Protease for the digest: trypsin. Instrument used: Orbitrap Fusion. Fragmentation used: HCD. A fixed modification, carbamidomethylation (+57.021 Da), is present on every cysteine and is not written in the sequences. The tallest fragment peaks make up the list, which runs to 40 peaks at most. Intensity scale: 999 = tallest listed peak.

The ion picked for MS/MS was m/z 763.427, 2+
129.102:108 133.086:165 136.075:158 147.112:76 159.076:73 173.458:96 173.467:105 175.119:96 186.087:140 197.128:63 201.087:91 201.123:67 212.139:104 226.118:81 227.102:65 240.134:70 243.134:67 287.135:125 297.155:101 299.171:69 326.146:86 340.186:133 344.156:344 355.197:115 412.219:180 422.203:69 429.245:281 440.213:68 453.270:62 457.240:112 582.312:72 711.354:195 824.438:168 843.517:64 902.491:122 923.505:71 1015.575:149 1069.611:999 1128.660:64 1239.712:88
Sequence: TGQGIPELLEEIVK
Estimated confidence: 90%
Chemical formula: C68H116N16O23; Calculated monoisotopic mass: 1524.8399 Da
Peak annotations:
* 147.112 = y1
* 843.517 = y7
* 1069.611 = y9
* 1239.712 = y11
* 159.076 = b2
* 287.135 = b3
* 344.156 = b4
* 457.240 = b5
* 129.102 = y1-H2O
* 326.146 = b4-H2O
* 440.213 = b5-NH3
* 429.245 = a5
* 299.171 = internal-QGI
* 340.186 = internal-IPE
* 453.270 = internal-IPEL
* 582.312 = internal-PELLE
* 711.354 = internal-PELLEE